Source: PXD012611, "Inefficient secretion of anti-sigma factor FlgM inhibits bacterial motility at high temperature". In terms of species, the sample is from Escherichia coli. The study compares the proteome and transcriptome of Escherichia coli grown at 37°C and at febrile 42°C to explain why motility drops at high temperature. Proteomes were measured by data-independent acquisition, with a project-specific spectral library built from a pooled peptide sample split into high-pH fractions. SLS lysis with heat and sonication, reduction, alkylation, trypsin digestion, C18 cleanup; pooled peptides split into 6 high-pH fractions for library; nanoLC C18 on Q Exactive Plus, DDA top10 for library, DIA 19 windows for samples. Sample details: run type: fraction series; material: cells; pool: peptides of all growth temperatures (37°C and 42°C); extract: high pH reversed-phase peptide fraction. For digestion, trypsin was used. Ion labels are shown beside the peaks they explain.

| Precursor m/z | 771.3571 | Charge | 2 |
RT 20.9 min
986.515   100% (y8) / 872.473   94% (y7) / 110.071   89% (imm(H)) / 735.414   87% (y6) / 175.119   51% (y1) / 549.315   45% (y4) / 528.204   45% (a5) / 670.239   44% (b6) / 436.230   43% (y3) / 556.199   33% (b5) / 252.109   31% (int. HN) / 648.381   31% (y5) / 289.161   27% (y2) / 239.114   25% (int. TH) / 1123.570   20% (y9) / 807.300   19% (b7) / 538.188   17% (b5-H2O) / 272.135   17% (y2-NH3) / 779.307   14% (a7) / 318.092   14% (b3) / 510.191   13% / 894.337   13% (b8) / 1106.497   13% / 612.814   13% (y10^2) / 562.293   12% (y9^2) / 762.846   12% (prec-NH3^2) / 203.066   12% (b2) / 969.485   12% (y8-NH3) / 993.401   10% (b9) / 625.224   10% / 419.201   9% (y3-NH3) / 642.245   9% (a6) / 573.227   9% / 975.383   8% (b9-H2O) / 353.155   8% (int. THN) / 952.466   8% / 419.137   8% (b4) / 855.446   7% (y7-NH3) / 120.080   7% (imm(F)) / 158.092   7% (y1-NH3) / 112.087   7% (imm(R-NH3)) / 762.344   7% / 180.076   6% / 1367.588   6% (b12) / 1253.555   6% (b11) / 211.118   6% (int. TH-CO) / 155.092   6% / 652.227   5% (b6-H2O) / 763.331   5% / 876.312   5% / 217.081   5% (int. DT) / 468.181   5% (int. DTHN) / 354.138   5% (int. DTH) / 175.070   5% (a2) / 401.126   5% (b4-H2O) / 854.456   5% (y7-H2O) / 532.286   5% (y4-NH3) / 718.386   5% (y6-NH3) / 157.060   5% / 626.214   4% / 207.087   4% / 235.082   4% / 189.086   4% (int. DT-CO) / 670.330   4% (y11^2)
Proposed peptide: SDDTHNHSVLFNR (confident)
PTMs: none | Molecular formula: C64H96N22O23 | Share of listed intensity explained: 92% | Bond coverage: 11 of 12 | From protein: Xaa-Pro aminopeptidase (pepP, P15034) | Protein positions: 68-80 | Protein's organism: Escherichia coli | Measured neutral mass: 1540.700 Da | Order not fixed by the main ion series: S1-D2